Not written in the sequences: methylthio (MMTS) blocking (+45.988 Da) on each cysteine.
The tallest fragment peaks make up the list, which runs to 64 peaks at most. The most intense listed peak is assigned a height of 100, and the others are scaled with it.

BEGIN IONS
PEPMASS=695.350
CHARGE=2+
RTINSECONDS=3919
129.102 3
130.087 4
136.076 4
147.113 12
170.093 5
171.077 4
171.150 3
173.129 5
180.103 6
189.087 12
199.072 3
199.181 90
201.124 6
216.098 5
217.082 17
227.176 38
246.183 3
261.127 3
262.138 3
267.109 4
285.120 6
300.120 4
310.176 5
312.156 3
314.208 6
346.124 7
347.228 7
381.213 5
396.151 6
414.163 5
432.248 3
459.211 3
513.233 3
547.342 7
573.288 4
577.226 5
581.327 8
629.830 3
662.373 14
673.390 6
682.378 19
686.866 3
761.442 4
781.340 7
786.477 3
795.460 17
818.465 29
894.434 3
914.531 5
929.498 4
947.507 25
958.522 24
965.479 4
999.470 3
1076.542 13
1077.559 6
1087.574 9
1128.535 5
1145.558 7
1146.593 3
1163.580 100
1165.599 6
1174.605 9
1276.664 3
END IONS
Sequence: GGTSEYITSLAYK (prob. 99%)
PTMs: none
Formula: C62H96N14O22
Backbone bonds with an ion: 9 of 12
Organism: Rattus norvegicus
Neutral mass: 1388.685 Da
Identified fragments: 147.113 is y1, 310.176 is y2, 381.213 is y3, 581.327 is y5, 682.378 is y6, 795.460 is y7, 958.522 is y8, 1087.574 is y9, 1174.605 is y10, 216.098 is b3, 129.102 is y1-H2O, 130.087 is y1-NH3, 285.120 is b4-H2O, 414.163 is b5-H2O, 577.226 is b6-H2O, 136.076 is imm(Y)
Probably co-isolated: LISEEGVDSLTVK (2+, m/z 695.38): 227.176 is b2, 246.183 is y2, 314.208 is b3, 347.228 is y3, 547.342 is y5, 662.373 is y6, 761.442 is y7, 818.465 is y8, 947.507 is y9, 1076.542 is y10, 1163.580 is y11, 1276.664 is y12

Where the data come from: Organism: Rattus norvegicus. Recorded for this sample: strain: BXH6 recombinant inbred; material: liver; genotype: wild type. Proteolysis: trypsin. The peptide ions were fragmented by HCD; the mass spectrometer was Orbitrap Exploris 480.